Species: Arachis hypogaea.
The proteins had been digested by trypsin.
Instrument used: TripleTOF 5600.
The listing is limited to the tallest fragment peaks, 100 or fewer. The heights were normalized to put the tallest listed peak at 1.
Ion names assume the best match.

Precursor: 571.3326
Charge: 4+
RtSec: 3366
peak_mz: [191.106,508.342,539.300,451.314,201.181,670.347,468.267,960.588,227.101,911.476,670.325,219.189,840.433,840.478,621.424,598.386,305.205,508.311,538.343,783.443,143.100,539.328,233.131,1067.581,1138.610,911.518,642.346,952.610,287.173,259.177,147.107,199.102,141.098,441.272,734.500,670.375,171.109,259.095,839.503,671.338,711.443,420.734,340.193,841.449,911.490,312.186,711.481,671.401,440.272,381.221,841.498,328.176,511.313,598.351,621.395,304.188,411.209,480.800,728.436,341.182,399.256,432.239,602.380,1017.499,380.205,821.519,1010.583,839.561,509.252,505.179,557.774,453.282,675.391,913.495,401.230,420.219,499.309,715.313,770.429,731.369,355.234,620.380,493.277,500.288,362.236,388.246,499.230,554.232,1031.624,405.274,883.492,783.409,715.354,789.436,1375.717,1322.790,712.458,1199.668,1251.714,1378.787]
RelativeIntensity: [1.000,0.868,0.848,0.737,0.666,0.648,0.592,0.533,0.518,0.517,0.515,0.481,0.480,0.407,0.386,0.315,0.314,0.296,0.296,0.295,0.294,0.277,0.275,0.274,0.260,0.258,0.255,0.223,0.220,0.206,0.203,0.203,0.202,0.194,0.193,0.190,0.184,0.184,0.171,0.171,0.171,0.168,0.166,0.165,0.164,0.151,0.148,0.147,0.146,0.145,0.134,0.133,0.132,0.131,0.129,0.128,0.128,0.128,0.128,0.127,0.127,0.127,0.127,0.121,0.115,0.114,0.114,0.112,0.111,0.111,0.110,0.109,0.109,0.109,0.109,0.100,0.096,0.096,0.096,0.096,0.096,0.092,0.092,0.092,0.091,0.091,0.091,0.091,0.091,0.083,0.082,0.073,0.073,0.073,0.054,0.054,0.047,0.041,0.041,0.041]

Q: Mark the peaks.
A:
- 508.342: y2
- 539.300: b2
- 451.314: y1
- 670.347: b3
- 468.267: b1
- 960.588: y6
- 621.424: y3
- 783.443: b4
- 1067.581: b8
- 1138.610: b9
- 642.346: a3
- 734.500: y4
- 911.490: b6
- 440.272: a1
- 511.313: a2
- 480.800: y6^2
- 1010.583: b7
- 1031.624: y7
- 883.492: a6
- 1251.714: b10

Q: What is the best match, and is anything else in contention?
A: (+304.21)-YAMLGAVGAIAPEILGK(+304.21)
Assignment confidence: 99%
Not ruled out: none